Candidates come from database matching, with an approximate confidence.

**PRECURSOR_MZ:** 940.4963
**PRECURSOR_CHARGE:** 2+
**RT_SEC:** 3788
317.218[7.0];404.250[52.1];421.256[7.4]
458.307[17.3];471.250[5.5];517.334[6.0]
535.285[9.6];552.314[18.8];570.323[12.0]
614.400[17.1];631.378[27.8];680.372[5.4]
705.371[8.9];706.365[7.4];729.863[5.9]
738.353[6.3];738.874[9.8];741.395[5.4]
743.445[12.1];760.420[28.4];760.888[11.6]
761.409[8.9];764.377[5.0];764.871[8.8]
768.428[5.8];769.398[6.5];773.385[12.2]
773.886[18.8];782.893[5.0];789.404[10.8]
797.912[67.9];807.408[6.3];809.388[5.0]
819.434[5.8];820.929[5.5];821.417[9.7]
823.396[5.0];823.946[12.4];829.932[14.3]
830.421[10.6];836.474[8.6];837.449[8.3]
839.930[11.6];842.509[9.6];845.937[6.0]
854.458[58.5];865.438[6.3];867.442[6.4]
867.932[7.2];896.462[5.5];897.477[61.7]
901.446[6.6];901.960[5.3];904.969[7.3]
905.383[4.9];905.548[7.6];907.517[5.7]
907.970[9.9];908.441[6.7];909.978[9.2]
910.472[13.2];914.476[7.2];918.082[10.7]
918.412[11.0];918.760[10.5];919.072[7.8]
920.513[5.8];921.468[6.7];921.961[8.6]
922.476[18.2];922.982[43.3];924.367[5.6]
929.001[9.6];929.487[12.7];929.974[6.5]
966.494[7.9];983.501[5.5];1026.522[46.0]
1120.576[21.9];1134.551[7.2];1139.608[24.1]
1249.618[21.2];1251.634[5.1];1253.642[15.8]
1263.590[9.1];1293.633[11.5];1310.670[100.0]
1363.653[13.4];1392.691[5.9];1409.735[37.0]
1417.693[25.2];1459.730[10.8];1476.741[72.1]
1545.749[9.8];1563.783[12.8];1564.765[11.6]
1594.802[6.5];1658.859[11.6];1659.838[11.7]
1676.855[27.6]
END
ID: ATIGQVGNLEHENISIGK - very strong, 99%
Modified residues: none
Molecular formula: C80H134N24O28
Monoisotopic mass: 1878.9799 Da
Precursor mass error: -1.0 ppm
Matched intensity: 66%
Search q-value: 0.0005
Assigned peaks: 317.218: y3; 404.250: y4; 517.334: y5; 631.378: y6; 760.420: y7; 897.477: y8; 1026.522: y9; 1139.608: y10; 1253.642: y11; 1310.670: y12; 1409.735: y13; 705.371: y13++; 769.398: y14++; 1594.802: y15; 797.912: y15++; 904.969: y17++; 471.250: b5; 570.323: b6; 741.395: b8; 854.458: b9; 983.501: b10; 1120.576: b11; 1249.618: b12; 1363.653: b13; 1476.741: b14; 738.874: b14++; 1563.783: b15; 1676.855: b16; 867.442: b17++; 1293.633: y12-NH3; 1392.691: y13-NH3; 760.888: y14-NH3++; 789.404: y15-NH3++; 845.937: y16-NH3++; 896.462: y17-NH3++; 552.314: b6-H2O; 836.474: b9-H2O; 837.449: b9-NH3; 966.494: b10-NH3; 1459.730: b14-NH3; 729.863: b14-H2O++; 1545.749: b15-H2O; 773.385: b15-H2O++; 773.886: b15-NH3++; 1658.859: b16-H2O; 1659.838: b16-NH3; 829.932: b16-H2O++; 830.421: b16-NH3++

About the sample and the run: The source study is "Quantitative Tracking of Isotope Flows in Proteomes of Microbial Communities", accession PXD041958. Experimental condition: organism: acid mine drainage microbial community; material: biofilm; time: time point 0; setting: laboratory bioreactor, 40 °C, aerobic. Digestion: trypsin. MS2 spectra: CID, acquired on LTQ Orbitrap Velos.